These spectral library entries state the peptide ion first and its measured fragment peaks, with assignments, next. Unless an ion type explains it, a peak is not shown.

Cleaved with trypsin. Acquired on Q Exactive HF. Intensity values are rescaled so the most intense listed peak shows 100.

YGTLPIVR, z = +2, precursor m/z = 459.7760
70.066,27 "immonium P";
72.081,14 "immonium V";
74.060,3 "immonium T";
86.097,100 "immonium L/I";
136.075,61 "immonium Y";
158.092,5 "y(1)-17";
159.077,3 "int(GT)";
175.119,25 "y(1)";
183.149,5 "int(LP-28)";
187.144,9 "int(TL-28)";
193.097,6 "a(2)";
197.129,8 "int(TL-18)";
211.143,5 "int(LP)";
215.138,2 "int(TL)";
221.092,11 "b(2)";
242.665,14 "y(4)^2";
274.187,2 "y(2)";
304.129,11 "b(3)-18";
322.140,11 "b(3)";
467.295,2 "y(4)-17";
484.324,54 "y(4)";
597.403,8 "y(5)";
698.450,7 "y(6)";
755.476,11 "y(7)"
Est. probability: 99%

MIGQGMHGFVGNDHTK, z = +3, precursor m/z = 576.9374
120.081,19 "immonium F";
129.102,61 "y(1)-18";
130.086,25 "y(1)-17";
147.113,33 "y(1)";
217.137,100 "a(2)";
243.107,16 "int(GQG)";
245.132,7 "b(2)";
385.218,8 "y(3)";
556.268,24 "y(10)^2";
650.292,7 "y(12)^2";
671.311,9 "y(6)";
733.832,7 "y(14)-18^2";
742.830,40 "y(14)^2";
812.356,17 "b(8)";
941.402,44 "b(9)-18";
957.453,6 "y(9)-17";
974.459,21 "y(9)";
1111.521,10 "y(10)"
Est. probability: 99%

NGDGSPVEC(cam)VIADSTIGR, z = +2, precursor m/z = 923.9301
175.118,39 "y(1)";
232.141,17 "y(2)";
326.170,14 "int(PVE)";
414.125,13 "b(5)-17";
533.305,37 "y(5)";
648.327,14 "y(6)";
719.361,51 "y(7)";
832.440,50 "y(8)";
931.512,21 "y(9)";
1091.538,62 "y(10)";
1220.576,48 "y(11)";
1319.681,11 "y(12)";
1416.706,100 "y(13)";
1503.721,11 "y(14)"
Est. probability: 99%